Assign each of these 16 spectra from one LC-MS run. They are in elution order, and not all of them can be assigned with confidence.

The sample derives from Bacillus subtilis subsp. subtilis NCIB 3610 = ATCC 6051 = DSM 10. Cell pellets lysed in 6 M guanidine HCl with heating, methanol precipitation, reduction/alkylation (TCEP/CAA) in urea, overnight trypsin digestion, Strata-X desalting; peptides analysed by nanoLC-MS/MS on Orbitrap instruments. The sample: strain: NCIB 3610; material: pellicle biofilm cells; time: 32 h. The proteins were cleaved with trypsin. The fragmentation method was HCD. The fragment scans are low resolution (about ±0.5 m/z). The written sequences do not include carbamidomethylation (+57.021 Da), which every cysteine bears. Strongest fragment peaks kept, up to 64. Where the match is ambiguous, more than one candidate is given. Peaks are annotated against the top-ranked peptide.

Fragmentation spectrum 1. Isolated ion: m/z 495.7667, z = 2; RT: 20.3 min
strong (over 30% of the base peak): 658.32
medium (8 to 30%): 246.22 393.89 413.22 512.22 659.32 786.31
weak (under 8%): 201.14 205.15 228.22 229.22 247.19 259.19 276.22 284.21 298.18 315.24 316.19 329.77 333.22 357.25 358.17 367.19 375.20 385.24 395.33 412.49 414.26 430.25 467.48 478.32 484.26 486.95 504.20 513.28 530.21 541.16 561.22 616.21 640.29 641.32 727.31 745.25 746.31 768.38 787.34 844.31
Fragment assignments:
mz,ion
246.22,y(2)
315.24,b(3)-H2O
316.19,b(3)-NH3
329.77,y(6)++
357.25,y(3)-H2O
375.20,y(3)
393.89,y(7)++
413.22,b(4)-NH3
414.26,b(4)-NH3 iso1
561.22,y(5)
616.21,b(6)
640.29,y(6)-H2O
658.32,y(6)
659.32,y(6) iso1
745.25,b(7)
746.31,b(7) iso1
786.31,y(7)
787.34,y(7) iso1
Peptide call: GFKPGEEVK (0.99)
Cleavages seen: 5 of 8
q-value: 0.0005

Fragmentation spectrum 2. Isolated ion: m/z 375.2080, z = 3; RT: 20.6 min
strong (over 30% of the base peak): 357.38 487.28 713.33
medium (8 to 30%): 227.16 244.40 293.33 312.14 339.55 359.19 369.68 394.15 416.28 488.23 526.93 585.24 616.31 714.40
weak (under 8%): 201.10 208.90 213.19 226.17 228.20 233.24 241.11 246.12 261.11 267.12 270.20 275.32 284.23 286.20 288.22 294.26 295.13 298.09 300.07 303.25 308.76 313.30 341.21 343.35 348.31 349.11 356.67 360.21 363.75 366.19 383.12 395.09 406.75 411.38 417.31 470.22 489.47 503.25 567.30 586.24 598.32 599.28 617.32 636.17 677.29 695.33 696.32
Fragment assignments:
mz,ion
244.40,y(4)++
286.20,y(2)-NH3
295.13,b(3)-NH3
303.25,y(2)
312.14,b(3)
357.38,y(6)++
394.15,b(4)-NH3
395.09,b(4)-NH3 iso1
406.75,y(7)++
416.28,y(3)
417.31,y(3) iso1
487.28,y(4)
488.23,y(4) iso1
526.93,y(9)++
616.31,y(5)
617.32,y(5) iso1
713.33,y(6)
714.40,y(6) iso1
Peptide call: AQ[-17.0265]EVPEAIRK (0.70)

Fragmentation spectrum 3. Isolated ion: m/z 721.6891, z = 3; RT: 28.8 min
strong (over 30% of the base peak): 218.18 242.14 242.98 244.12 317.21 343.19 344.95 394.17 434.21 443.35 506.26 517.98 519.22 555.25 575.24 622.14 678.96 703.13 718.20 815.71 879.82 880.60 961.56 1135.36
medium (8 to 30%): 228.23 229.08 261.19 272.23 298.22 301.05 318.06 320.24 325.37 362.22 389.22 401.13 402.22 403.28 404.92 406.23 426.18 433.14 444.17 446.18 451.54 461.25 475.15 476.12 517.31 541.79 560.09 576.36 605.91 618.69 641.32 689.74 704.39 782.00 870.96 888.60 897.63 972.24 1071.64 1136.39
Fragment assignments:
mz,ion
218.18,y(2)
242.14,b(3)
317.21,y(3)
344.95,y(6)++
446.18,y(4)
560.09,y(5)
815.71,y(15)++
879.82,y(16)++
961.56,y(17)++
Peptide call: GAIYEGRPN[+0.9840]GMNDVKNEVAK (0.35) or GAIYEGRPNGMN[+0.9840]DVKNEVAK (0.25) or GAIYEGR[+0.9840]PNGMNDVKNEVAK (0.20) or GAIYEGRPNGMNDVKN[+0.9840]EVAK (0.10)
The fragments leave the site open.

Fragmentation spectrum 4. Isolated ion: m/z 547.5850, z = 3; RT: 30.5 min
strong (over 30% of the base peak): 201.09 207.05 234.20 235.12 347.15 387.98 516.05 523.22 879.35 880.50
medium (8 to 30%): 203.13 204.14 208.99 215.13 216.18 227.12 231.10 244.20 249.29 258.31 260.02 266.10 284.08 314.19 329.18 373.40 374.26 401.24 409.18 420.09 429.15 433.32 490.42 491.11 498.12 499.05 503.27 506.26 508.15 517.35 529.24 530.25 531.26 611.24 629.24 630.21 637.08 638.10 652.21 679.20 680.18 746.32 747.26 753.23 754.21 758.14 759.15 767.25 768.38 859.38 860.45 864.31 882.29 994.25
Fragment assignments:
mz,ion
208.99,b(2)
215.13,b(4)++
266.10,b(3)
409.18,y(3)
429.15,b(4)
498.12,b(5)-H2O
499.05,b(5)-H2O iso1
506.26,y(8)++
516.05,b(5)
523.22,y(4)
611.24,b(6)-H2O
629.24,b(6)
652.21,y(5)
753.23,y(6)
754.21,y(6) iso1
758.14,b(7)
759.15,b(7) iso1
882.29,y(7)
Peptide call: HAGYSIEETENSFR selected as M+1 (0.99)
Cleavages seen: 10 of 13
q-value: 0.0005

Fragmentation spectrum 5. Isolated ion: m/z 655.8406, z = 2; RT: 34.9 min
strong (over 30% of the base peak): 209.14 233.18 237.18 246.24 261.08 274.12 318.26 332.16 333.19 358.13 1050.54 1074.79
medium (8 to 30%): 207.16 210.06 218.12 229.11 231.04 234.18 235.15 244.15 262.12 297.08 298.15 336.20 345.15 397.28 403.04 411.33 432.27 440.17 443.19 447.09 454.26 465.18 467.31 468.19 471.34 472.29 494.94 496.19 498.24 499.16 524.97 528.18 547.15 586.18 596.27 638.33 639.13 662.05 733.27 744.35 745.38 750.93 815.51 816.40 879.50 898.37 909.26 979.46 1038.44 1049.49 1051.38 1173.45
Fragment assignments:
mz,ion
209.14,a(2)
237.18,b(2)
318.26,b(3)-H2O
332.16,y(5)++
333.19,y(2)
336.20,b(3)
432.27,y(3)
447.09,b(4)-H2O
465.18,b(4)
547.15,y(4)
733.27,y(6)
879.50,b(8)
1074.79,y(9)
1173.45,y(10)
Peptide call: HVVEIAN[+0.9840]DVWK (0.98)
Cleavages seen: 9 of 10
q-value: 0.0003

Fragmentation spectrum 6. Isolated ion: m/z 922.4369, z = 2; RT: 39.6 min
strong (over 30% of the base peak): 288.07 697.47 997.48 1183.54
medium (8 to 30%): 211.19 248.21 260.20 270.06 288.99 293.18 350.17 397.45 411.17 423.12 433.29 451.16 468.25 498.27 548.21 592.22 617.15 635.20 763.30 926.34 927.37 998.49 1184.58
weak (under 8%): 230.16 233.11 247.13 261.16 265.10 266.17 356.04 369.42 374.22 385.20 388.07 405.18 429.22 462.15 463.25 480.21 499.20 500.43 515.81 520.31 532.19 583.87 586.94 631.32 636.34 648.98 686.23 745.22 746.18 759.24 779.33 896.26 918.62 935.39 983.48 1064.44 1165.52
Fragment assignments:
mz,ion
230.16,y(2)-H2O
248.21,y(2)
260.20,a(3)
270.06,b(3)-H2O
288.07,b(3)
411.17,y(3)
423.12,a(4)
433.29,b(4)-H2O
451.16,b(4)
480.21,y(4)-H2O
498.27,y(4)
520.31,a(5)
548.21,b(5)
592.22,y(9)++
635.20,y(5)
636.34,y(5) iso1
648.98,y(10)++
697.47,y(11)++
763.30,y(6)
926.34,y(7)
927.37,y(7) iso1
997.48,y(8)
998.49,y(8) iso1
1165.52,y(9)-H2O
1183.54,y(9)
1184.58,y(9) iso1
Peptide call: TGEYPIWAYQHSYTK (0.99)
Cleavages seen: 11 of 14
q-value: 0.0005

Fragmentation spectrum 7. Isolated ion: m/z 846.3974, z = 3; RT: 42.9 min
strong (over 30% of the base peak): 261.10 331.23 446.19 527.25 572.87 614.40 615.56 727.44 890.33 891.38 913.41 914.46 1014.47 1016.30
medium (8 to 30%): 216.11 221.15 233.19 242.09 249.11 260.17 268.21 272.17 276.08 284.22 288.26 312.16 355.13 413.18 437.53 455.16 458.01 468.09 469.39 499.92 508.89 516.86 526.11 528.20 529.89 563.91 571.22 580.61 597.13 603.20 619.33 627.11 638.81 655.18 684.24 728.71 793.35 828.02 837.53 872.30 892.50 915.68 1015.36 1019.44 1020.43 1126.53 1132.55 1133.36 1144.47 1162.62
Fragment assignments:
mz,ion
446.19,y(8)++
455.16,b(4)
508.89,b(11)++
526.11,b(5)
563.91,b(12)-H2O++
572.87,b(12)++
597.13,b(6)
684.24,b(7)
793.35,y(7)
872.30,b(9)
890.33,y(8)
891.38,y(8) iso1
1016.30,b(11)
1019.44,y(9)
1132.55,y(10)
1144.47,b(12)
Peptide call: TSEHAASMGGSQIFLEPGEEMTVK selected as M+1 (0.90)
Cleavages seen: 11 of 23
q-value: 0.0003

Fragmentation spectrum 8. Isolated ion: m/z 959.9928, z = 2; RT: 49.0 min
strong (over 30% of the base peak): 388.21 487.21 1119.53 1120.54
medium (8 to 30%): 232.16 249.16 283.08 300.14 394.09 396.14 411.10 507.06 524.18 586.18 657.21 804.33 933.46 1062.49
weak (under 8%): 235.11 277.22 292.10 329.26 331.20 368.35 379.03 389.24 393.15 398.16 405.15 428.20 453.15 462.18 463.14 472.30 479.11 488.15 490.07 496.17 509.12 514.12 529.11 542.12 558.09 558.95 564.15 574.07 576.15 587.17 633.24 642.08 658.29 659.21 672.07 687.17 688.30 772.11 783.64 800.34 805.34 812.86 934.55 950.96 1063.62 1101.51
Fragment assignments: none
Peptide call: no reliable match

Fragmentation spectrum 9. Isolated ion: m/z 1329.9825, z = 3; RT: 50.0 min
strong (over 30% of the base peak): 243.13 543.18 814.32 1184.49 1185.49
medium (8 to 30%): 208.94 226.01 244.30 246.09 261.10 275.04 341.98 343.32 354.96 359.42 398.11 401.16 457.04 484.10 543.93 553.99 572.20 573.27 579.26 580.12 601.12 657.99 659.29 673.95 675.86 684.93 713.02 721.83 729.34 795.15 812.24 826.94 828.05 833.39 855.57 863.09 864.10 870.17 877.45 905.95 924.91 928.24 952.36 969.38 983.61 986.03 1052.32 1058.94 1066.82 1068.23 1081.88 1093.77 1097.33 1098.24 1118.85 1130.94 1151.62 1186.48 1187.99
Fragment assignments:
mz,ion
226.01,b(2)-NH3
243.13,b(2)
246.09,y(2)
484.10,b(5)
579.26,b(6)-H2O
601.12,y(5)
814.32,b(8)
864.10,y(16)++
1097.33,b(10)
1130.94,b(21)++ or y(31)+++
1184.49,y(10)
1185.49,y(10) iso1
Peptide call: NKPGSIGCPWPSTDAAIYSEETGELAAPYEHGEIIVK selected as M+1 (0.90)
Cleavages seen: 8 of 36
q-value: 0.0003

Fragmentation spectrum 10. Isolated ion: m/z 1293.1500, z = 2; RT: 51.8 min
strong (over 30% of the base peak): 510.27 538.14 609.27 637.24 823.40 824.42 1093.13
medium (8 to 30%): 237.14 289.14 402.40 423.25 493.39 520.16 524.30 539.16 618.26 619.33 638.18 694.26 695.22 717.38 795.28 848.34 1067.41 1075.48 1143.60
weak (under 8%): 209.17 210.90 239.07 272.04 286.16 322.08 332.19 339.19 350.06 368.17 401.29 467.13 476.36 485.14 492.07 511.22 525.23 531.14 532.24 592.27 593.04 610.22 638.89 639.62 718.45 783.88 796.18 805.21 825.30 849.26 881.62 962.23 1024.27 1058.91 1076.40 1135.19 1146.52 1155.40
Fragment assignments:
mz,ion
289.14,y(2)
401.29,b(4)
510.27,a(5)
520.16,b(5)-H2O
531.14,y(4)
538.14,b(5)
539.16,b(5) iso1
609.27,a(6)
618.26,y(5)
637.24,b(6)
638.18,b(6) iso1
694.26,b(7)
695.22,b(7) iso1
717.38,y(6)
718.45,y(6) iso1
795.28,a(8)
823.40,b(8)
824.42,b(8) iso1
848.34,y(7)
849.26,y(7) iso1
1067.41,b(10)
1075.48,y(9)
1076.40,y(9) iso1
1146.52,y(10)
Peptide call: GIETHVGEPFSGLNANLMVSEINR selected as M+1 (0.95)
Cleavages seen: 13 of 23
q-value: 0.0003

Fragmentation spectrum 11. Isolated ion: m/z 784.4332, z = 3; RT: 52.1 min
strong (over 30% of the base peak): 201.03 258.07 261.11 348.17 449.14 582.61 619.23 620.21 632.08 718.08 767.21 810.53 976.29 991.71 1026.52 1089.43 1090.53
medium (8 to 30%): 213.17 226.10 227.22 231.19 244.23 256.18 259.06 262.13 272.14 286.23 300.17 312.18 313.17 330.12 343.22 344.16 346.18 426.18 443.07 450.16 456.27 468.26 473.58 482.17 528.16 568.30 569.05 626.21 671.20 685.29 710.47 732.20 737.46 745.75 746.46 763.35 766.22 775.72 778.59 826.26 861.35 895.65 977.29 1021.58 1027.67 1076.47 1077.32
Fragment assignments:
mz,ion
201.03,b(2)
258.07,b(3)
261.11,y(2)
330.12,y(3)-H2O
348.17,y(3)
449.14,y(4)
450.16,y(4) iso1
582.61,b(11)++
619.23,y(6)
632.08,b(12)++
732.20,y(7)
745.75,b(14)++
763.35,y(14)++
778.59,p-H2O+++
810.53,b(15)++
861.35,y(8)
895.65,b(17)++
976.29,y(9)
977.29,y(9) iso1
1026.52,b(10)
1027.67,b(10) iso1
1076.47,y(20)++
1089.43,y(10)
Peptide call: SLGLTGK[+70.0419]VAEHVLDEIGITSNK (0.60)

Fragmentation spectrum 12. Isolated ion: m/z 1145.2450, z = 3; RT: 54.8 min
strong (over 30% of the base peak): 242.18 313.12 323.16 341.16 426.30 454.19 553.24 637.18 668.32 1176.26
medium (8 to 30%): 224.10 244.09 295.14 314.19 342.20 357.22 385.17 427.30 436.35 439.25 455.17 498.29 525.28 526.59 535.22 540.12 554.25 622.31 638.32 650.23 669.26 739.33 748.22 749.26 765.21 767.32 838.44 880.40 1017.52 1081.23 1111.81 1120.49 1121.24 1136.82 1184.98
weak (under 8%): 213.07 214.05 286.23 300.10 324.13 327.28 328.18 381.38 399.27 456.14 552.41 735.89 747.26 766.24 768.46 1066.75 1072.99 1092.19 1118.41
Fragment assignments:
mz,ion
214.05,a(3)
224.10,b(3)-H2O
242.18,b(3)
313.12,a(4)
323.16,b(4)-H2O
341.16,b(4)
439.25,y(3)
454.19,b(5)
455.17,b(5) iso1
525.28,a(6)
535.22,b(6)-H2O
540.12,y(4)
553.24,b(6)
554.25,b(6) iso1
637.18,y(5)
638.32,y(5) iso1
650.23,b(7)-H2O
668.32,b(7)
669.26,b(7) iso1
739.33,a(8)
748.22,y(6)-NH3
765.21,y(6)
766.24,y(6) iso1
767.32,b(8)
768.46,b(8) iso1
838.44,b(9)
880.40,y(7)
1017.52,y(8)
1092.19,y(19)++
1118.41,y(9)
1120.49,y(20)++
1184.98,y(21)++
Peptide call: PGSVIVDVAIDQGGIVETVDHITTHDQPTYEK (0.99)
Cleavages seen: 17 of 31
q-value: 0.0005

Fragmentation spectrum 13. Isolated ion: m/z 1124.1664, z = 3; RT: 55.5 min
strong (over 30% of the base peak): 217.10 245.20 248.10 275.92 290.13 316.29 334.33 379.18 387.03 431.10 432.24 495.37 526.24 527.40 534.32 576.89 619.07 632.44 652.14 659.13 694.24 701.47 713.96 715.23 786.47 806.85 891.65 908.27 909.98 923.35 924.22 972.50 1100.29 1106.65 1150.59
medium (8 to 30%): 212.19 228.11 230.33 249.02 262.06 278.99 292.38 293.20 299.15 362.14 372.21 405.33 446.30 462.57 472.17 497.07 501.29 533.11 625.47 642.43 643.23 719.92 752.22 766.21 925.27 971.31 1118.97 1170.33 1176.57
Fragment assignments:
mz,ion
248.10,y(2)
362.14,y(3)-NH3
379.18,y(3)
405.33,b(3)
526.24,y(4)
534.32,b(4)
632.44,b(10)++
923.35,y(8)
972.50,b(8)
Peptide call: KLYESFGFQYCEPFADYGEDPNSVFMTK selected as M+1 (0.80) or KLYESFGFQYCEPFADYGEDPN[+0.9840]SVFMTK (0.10)
The 1 Da shift has two readings: isotope or deamidation.

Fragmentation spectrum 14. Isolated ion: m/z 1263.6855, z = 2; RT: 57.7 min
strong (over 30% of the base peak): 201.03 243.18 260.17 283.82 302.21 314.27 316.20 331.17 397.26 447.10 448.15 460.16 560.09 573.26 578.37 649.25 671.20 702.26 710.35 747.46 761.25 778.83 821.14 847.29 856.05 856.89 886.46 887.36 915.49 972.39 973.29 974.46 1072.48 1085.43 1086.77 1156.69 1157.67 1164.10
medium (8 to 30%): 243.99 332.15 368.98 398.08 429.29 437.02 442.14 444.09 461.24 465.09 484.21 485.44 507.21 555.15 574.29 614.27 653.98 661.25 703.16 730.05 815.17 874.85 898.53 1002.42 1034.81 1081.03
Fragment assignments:
mz,ion
201.03,b(2)
260.17,y(2)
302.21,b(3)
331.17,y(3)
442.14,y(4)-H2O
447.10,b(4)-H2O
460.16,y(4)
465.09,b(4)
555.15,y(5)-H2O
573.26,y(5)
578.37,b(5)
702.26,y(6)
703.16,y(6) iso1
874.85,y(17)++
886.46,y(8)
915.49,b(8)
972.39,b(9)
1072.48,y(10)
1085.43,b(10)
1156.69,b(11)
1157.67,b(11) iso1
Peptide call: TVTYIEAHGIASPLADAIEIEALK selected as M+1 (0.99)
Cleavages seen: 16 of 23
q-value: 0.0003

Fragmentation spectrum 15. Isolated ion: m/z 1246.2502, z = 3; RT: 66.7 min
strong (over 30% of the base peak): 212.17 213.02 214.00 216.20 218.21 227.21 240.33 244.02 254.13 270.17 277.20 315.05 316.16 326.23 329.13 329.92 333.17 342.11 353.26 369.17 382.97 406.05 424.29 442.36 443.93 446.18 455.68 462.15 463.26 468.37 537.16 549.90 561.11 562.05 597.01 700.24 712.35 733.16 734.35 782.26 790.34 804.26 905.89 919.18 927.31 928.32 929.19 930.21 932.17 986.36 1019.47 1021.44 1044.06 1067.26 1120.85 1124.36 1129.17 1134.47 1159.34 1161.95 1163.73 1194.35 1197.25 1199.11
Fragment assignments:
mz,ion
227.21,b(2)
333.17,y(3)
462.15,y(4)
561.11,y(5)
733.16,y(7)
804.26,y(8)
986.36,y(19)++
1019.47,y(11)
1134.47,y(12)
1163.73,b(20)++
Peptide call: ILNNPFMEQYGDVDQALTYIEFDSGAAGDVEASR selected as M+1 (0.40) or ILN[+0.9840]NPFMEQYGDVDQALTYIEFDSGAAGDVEASR (0.35) or ILNN[+0.9840]PFMEQYGDVDQALTYIEFDSGAAGDVEASR (0.15)
The 1 Da shift has two readings: isotope or deamidation.

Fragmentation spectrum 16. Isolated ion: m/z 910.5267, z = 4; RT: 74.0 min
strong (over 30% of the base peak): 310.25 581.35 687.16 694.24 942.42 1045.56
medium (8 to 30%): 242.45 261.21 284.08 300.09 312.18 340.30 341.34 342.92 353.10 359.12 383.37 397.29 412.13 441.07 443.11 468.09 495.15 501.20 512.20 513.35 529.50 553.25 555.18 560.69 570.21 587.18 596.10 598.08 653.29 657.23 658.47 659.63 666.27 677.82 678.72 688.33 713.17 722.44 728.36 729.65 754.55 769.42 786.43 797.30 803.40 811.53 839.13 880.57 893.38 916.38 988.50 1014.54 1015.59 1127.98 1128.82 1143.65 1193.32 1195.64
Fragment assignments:
mz,ion
242.45,b(5)++
342.92,b(8)++
687.16,y(6)
688.33,y(6) iso1
754.55,b(17)++
769.42,y(7)-NH3
786.43,y(7)
988.50,b(22)++
1014.54,y(9)
1045.56,b(23)++
Peptide call: KAAVLGSGVMGSGIAAHLANIGIPVLLLDIVPNDLTK selected as M+1 (0.30)